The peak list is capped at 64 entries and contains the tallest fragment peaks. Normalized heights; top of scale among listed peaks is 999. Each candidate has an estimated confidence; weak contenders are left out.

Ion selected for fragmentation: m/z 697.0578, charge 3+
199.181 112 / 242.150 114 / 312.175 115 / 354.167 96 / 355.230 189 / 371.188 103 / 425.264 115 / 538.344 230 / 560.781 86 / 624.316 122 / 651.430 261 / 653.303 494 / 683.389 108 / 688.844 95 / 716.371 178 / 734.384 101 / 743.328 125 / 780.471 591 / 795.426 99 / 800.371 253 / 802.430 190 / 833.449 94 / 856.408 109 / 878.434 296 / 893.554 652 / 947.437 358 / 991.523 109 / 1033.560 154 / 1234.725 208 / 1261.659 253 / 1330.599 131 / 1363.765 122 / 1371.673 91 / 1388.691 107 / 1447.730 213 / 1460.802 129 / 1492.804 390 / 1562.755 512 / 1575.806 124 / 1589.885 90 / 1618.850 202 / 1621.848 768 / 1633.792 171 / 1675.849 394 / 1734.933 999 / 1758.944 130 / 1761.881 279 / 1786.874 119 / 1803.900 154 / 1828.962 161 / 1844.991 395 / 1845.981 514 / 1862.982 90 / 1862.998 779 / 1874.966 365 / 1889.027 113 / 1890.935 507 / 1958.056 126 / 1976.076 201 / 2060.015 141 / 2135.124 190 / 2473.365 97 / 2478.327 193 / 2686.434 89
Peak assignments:
312.175,y2
425.264,y3
538.344,y4
651.430,y5
780.471,y6
893.554,y7
1234.725,y10
1363.765,y11
1492.804,y12
1621.848,y13
1734.933,y14
1862.998,y15
1976.076,y16
355.230,b3
802.430,y13-H2O²⁺
1844.991,y15-H2O
1845.981,y15-NH3
1958.056,y16-H2O
199.181,a2
242.150,internal LQ
371.188,internal QLE
Assignment: LLQLEEENQVLELLIHR
Posterior probability: 99%
Runners-up: none in contention
Mods: none | Calculated monoisotopic mass: 2088.1579 Da | Precursor mass error: -3.0 ppm | Share of listed intensity explained: 48% | Backbone bonds with an ion: 13 of 16 | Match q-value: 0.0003 | Species: Mus musculus | Order not fixed by the main ion series: N8-V10, H16-R17

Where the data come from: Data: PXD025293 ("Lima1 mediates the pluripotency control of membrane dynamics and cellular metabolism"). Sample source (organism): Mus musculus. Sample details: treatment: proximity-dependent biotinylation of Lima1 interactors; extract: anti-biotin antibody enrichment of biotinylated peptides. The enzyme used for digestion was trypsin. Analysis was carried out on timsTOF Pro. Peaks come from MaxQuant's processed lists, in which most multiply charged fragments are given as 1+.